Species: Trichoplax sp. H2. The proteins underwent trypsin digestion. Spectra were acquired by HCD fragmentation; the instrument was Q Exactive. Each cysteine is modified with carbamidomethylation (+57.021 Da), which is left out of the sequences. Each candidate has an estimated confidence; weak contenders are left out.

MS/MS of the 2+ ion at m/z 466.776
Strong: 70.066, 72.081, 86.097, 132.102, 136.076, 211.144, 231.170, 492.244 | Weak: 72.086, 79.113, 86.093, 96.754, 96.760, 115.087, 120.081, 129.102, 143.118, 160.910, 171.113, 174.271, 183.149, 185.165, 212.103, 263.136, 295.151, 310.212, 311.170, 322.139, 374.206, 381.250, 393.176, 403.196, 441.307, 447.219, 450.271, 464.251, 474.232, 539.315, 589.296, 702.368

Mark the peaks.
132.102 → y1 +L
231.170 → y2 +V
441.307 → y4 +PI
171.113 → b2 +VA
492.244 → b5 +SAY
589.296 → b6 +P
311.170 → b4-H2O
474.232 → b5-H2O
143.118 → a2
464.251 → a5
183.149 → int(PI-CO)
211.144 → int(PI)
310.212 → int(PIV)
322.139 → int(SAY)
374.206 → int(YPI)
393.176 → int(ASAY)
70.066 → imm. P
72.081 → imm. V
86.097 → imm. L/I
136.076 → imm. Y

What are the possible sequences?
VASAYPIVL
Estimated confidence: almost certain, 99%

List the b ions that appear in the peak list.
b2, b5 and b6.

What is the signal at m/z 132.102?
For m/z 132.102, the assignment is y1: the last residue (L), charge 1+.

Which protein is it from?
Uridylate-specific endoribonuclease (TRIADDRAFT_37961, B3S1B2, Trichoplax adhaerens), residues 278 to 286.